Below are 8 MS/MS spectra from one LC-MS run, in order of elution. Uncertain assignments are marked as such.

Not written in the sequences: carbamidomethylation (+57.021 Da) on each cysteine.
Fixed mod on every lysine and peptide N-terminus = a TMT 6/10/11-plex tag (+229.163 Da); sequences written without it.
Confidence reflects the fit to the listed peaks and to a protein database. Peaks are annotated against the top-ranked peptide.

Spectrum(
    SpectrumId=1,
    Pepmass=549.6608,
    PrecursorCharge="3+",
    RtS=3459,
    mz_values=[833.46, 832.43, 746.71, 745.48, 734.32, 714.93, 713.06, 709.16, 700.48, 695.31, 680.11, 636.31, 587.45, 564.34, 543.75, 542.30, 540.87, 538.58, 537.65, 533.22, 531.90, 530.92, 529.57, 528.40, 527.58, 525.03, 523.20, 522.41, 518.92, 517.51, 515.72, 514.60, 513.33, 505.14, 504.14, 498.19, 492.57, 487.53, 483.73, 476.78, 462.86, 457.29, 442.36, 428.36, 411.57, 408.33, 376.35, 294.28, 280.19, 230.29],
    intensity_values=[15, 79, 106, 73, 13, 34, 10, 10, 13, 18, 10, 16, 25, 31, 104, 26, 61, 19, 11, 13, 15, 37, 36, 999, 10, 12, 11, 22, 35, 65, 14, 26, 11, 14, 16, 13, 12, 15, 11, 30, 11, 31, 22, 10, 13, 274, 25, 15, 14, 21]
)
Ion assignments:
| m/z | ion |
|---|---|
| 408.33 | b3++ or y5-NH3++ |
| 543.75 | p-H2O+++ |
| 832.43 | y5+ |
| 530.92 | y7++ |
| 564.34 | y3+ |
| 476.78 | b4++ |
| 542.30 | b5++ |
| 376.35 | y1+ |
| 587.45 | b1+ |
| 833.46 | y5+ isotope |
Peptide call: KIDHMGMK
Probability: 0.98

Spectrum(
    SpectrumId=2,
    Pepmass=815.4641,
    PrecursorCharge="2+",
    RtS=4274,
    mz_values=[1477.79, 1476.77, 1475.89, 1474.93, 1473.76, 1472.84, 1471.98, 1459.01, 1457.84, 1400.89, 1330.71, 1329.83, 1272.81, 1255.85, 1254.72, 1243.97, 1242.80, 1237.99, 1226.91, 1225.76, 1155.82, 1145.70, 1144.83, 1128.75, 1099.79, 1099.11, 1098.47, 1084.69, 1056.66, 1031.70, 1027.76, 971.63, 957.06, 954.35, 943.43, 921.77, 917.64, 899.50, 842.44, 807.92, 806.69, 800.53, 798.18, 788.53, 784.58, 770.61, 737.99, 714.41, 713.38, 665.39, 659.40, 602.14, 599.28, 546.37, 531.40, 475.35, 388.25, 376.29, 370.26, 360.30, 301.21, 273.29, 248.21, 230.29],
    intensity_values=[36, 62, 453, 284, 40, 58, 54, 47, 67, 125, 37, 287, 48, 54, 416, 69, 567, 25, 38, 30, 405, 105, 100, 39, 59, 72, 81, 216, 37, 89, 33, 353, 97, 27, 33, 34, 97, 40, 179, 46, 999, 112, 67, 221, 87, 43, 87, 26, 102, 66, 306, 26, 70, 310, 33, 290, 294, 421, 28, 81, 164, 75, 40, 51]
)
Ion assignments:
| m/z | ion |
|---|---|
| 806.69 | p-H2O++ |
| 1242.80 | y9+ |
| 376.29 | y1+ |
| 1254.72 | b10+ |
| 1155.82 | b9+ |
| 971.63 | b7+ |
| 546.37 | y3+ |
| 659.40 | y4+ |
| 388.25 | b2+ |
| 475.35 | y2+ |
| 1329.83 | y10+ |
| 788.53 | y5+ |
| 1084.69 | b8+ |
| 842.44 | b6+ |
| 301.21 | b1+ |
| 1145.70 | y8+ |
| 713.38 | b5+ |
| 917.64 | y6+ |
| 1031.70 | y7+ |
| 360.30 | a2+ |
| 273.29 | a1+ |
| 599.28 | b4+ |
| 1243.97 | y9+ isotope |
| 665.39 | y10++ |
| 1255.85 | b10+ isotope |
| 770.61 | y5-H2O+ |
| 899.50 | y6-H2O+ |
| 1128.75 | y8-NH3+ |
| 1330.71 | y10+ isotope |
| 1056.66 | a8+ |
| 943.43 | a7+ |
| 1225.76 | y9-NH3+ |
| 370.26 | b2-H2O+ |
| 714.41 | b5+ isotope |
Peptide call: ASPNNEELAVK
Probability: 0.99

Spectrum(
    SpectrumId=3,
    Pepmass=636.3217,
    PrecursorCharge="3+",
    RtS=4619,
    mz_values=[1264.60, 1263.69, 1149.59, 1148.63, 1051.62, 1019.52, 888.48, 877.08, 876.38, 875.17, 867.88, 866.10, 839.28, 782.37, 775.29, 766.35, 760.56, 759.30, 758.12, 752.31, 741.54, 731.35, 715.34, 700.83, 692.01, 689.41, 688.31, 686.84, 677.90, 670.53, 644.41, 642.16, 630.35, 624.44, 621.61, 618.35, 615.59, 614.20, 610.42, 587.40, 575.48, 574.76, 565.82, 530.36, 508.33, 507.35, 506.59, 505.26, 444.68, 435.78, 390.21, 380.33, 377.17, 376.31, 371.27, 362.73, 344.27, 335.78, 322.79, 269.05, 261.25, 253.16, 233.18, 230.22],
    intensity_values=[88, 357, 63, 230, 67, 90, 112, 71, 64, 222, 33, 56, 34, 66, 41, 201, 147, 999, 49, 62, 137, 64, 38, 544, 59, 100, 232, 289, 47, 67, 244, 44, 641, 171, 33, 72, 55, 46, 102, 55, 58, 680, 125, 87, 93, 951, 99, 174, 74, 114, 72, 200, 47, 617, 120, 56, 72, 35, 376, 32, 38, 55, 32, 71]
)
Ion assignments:
| m/z | ion |
|---|---|
| 759.30 | y4+ or b5+ |
| 507.35 | y2+ |
| 574.76 | y7++ or b8++ |
| 630.35 | p-H2O+++ |
| 376.31 | y1+ |
| 700.83 | b10++ |
| 322.79 | y3++ |
| 1263.69 | b9+ |
| 644.41 | y3+ |
| 688.31 | b4+ |
| 1148.63 | y7+ or b8+ |
| 766.35 | b11++ |
| 380.33 | y4++ or b5++ |
| 565.82 | b8-H2O++ or y7-H2O++ |
| 888.48 | y5+ |
| 610.42 | y8++ |
| 508.33 | y2+ isotope |
| 1019.52 | b7+ |
| 1264.60 | b9+ isotope |
| 530.36 | b2+ |
| 344.27 | b1+ |
| 1051.62 | y6+ |
| 782.37 | y11++ |
| 587.40 | b3+ |
| 377.17 | y1+ isotope |
Peptide call: NWGTAPYEDHMK
Probability: 0.99

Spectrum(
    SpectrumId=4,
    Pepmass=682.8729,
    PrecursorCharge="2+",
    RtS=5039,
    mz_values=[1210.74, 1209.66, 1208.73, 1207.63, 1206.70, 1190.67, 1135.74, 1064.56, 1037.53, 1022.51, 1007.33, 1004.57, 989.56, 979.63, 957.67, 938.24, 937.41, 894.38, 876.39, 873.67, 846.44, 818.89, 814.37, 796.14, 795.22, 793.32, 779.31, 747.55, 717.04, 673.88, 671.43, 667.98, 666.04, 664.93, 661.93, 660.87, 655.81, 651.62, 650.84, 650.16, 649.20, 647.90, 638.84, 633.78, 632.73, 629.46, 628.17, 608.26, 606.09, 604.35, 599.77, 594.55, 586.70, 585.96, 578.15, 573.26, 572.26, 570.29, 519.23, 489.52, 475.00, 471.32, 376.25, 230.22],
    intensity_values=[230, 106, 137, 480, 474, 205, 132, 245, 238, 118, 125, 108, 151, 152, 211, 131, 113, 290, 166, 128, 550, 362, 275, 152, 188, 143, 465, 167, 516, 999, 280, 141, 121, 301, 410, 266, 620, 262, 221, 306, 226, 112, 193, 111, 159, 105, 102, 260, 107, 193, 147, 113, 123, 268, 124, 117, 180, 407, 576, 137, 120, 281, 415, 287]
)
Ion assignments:
| m/z | ion |
|---|---|
| 673.88 | p-H2O++ |
| 519.23 | y5+ |
| 846.44 | b6+ |
| 570.29 | b4+ |
| 894.38 | y8+ |
| 471.32 | b3+ |
| 1064.56 | y10+ |
| 1190.67 | b10+ |
| 795.22 | y7+ |
| 876.39 | y8-H2O+ |
| 1007.33 | y9+ |
| 1004.57 | b8+ |
Peptide call: AGLVFEGTGER
Probability: 0.99

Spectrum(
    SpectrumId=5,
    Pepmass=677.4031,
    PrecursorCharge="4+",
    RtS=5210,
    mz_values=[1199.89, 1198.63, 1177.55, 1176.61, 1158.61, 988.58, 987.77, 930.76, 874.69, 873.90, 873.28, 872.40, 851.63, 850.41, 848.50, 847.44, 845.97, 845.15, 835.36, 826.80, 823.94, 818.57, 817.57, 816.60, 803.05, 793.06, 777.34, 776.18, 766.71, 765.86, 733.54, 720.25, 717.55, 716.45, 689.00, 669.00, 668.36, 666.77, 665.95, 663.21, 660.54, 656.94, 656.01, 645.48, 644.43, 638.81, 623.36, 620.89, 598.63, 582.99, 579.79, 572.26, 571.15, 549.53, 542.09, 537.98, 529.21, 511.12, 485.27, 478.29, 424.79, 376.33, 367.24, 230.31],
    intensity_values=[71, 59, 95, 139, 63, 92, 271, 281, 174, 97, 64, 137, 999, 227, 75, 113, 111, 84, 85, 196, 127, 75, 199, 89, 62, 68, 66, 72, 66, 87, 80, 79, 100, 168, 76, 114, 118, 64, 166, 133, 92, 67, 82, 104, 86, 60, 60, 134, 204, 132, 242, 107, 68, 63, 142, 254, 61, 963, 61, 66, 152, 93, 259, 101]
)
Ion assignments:
| m/z | ion |
|---|---|
| 930.76 | y10++ |
| 987.77 | b14++ |
| 367.24 | y2++ |
| 537.98 | y5++ |
| 579.79 | b9-H2O++ |
| 716.45 | y6++ or y2-NH3+ |
| 1176.61 | b9+ |
| 620.89 | y10+++ |
| 663.21 | b4+ |
| 823.94 | y8++ |
| 847.44 | b6+ |
| 873.90 | y9++ |
| 1177.55 | b9+ isotope |
| 376.33 | y1+ |
| 733.54 | y2+ |
| 793.06 | y15+++ |
| 549.53 | y8+++ |
| 1158.61 | b9-H2O+ |
| 485.27 | b3-H2O+ |
Peptide call: TATCLALTDVKPEDKK
Probability: 0.99

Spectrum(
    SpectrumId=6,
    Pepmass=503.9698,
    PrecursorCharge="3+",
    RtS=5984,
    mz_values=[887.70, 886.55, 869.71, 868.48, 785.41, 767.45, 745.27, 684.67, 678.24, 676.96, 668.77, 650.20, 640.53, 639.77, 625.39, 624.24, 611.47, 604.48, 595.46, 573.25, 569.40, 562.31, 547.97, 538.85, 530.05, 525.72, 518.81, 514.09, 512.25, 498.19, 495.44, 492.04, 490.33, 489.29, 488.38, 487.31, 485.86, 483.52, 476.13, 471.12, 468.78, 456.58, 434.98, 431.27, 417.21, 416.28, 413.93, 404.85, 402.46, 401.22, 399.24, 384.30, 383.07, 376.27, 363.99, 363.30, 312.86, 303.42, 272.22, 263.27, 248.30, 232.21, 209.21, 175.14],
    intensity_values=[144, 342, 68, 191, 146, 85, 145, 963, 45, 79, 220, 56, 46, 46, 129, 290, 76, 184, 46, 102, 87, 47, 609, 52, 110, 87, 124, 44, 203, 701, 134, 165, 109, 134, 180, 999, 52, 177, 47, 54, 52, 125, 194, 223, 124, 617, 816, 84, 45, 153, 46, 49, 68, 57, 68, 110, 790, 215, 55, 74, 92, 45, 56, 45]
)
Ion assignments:
| m/z | ion |
|---|---|
| 487.31 | y5+ |
| 684.67 | b4+ |
| 413.93 | y8++ |
| 312.86 | y6++ |
| 498.19 | p-H2O+++ |
| 416.28 | y4+ |
| 547.97 | b8++ |
| 886.55 | b6+ |
| 624.24 | y6+ |
| 668.77 | b11++ |
| 303.42 | y3+ |
| 512.25 | b7++ |
| 434.98 | b6-H2O++ |
| 604.48 | b9++ |
| 488.38 | y5+ isotope |
| 785.41 | b5+ |
| 887.70 | b6+ isotope |
| 625.39 | y6+ isotope |
| 417.21 | y4+ isotope |
| 363.30 | y7++ |
| 569.40 | b3+ |
| 767.45 | b5-H2O+ |
| 404.85 | y8-H2O++ |
| 399.24 | y4-NH3+ |
| 175.14 | y1+ |
| 232.21 | y2+ |
Peptide call: LLLDTTHALAGR
Probability: 0.99

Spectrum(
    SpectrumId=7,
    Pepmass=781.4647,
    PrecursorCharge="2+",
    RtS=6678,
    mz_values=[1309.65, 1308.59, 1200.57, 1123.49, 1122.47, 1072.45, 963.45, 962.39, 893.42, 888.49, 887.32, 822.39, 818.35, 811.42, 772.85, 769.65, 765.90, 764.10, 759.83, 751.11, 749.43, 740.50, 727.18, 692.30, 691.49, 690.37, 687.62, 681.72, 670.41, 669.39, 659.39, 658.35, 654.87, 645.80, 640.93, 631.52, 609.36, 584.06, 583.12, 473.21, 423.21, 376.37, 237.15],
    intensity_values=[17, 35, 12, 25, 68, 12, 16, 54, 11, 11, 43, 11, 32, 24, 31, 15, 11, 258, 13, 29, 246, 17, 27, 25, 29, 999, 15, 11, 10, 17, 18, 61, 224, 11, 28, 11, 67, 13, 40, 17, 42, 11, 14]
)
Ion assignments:
| m/z | ion |
|---|---|
| 751.11 | y4+ |
| 811.42 | b6+ |
Peptide call: VNLLAAPM(+15.99)MK
Probability: 0.50
Alternative assignments: VNLLAAPMM(+15.99)K 0.35
The fragments leave the site open.

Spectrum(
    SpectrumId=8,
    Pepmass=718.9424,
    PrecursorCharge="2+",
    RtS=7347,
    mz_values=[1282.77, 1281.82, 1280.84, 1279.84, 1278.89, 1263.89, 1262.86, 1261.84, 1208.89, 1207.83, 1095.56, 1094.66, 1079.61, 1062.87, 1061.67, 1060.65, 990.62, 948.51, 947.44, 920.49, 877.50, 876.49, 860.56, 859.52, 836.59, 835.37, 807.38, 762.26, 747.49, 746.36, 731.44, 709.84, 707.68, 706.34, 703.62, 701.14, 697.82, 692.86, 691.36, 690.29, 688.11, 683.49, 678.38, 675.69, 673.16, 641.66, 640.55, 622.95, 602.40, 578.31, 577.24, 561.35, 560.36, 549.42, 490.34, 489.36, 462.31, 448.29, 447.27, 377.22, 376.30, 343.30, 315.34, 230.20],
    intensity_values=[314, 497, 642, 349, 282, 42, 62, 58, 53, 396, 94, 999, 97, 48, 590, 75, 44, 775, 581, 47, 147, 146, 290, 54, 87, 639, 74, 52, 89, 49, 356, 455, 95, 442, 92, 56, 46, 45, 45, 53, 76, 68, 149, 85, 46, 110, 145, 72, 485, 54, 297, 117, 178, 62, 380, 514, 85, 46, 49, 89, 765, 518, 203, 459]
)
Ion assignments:
| m/z | ion |
|---|---|
| 1094.66 | y7+ |
| 948.51 | b6+ |
| 376.30 | y1+ |
| 835.37 | b5+ |
| 1061.67 | b7+ |
| 947.44 | y6+ |
| 343.30 | b1+ |
| 489.36 | y2+ |
| 602.40 | y3+ |
| 709.84 | p-H2O++ |
| 706.34 | b4+ |
| 731.44 | y4+ |
| 577.24 | b3+ |
| 860.56 | y5+ |
| 315.34 | a1+ |
| 560.36 | b3-NH3+ |
| 678.38 | a4+ |
| 1095.56 | y7+ isotope |
| 377.22 | y1+ isotope |
| 462.31 | a2+ |
| 807.38 | a5+ |
| 549.42 | a3+ |
| 578.31 | b3+ isotope |
| 1062.87 | b7+ isotope |
| 920.49 | a6+ |
Peptide call: LFSEELLK
Probability: 0.99

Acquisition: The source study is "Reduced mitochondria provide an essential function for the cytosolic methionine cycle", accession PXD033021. The biological material was derived from Paratrimastix pyriformis. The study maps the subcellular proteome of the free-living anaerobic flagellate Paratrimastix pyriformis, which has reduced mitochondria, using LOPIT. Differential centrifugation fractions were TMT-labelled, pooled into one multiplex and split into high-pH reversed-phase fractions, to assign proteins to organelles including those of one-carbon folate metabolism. Differential centrifugation fractions (9 pellets plus cytosol); SP3 trypsin digestion; TMT10plex labelling; pooled and high-pH reversed-phase fractionated into 8 fractions; nanoLC on 50 cm EASY-Spray column, Orbitrap Fusion SPS-MS3. Sample conditions: material: cells; tmt channels: differential centrifugation subcellular fractions (LOPIT). Enzymatic digestion was performed using trypsin. Fragment spectra were generated by CID and measured on Orbitrap Fusion. MS2 resolution: low (0.5 m/z tolerance).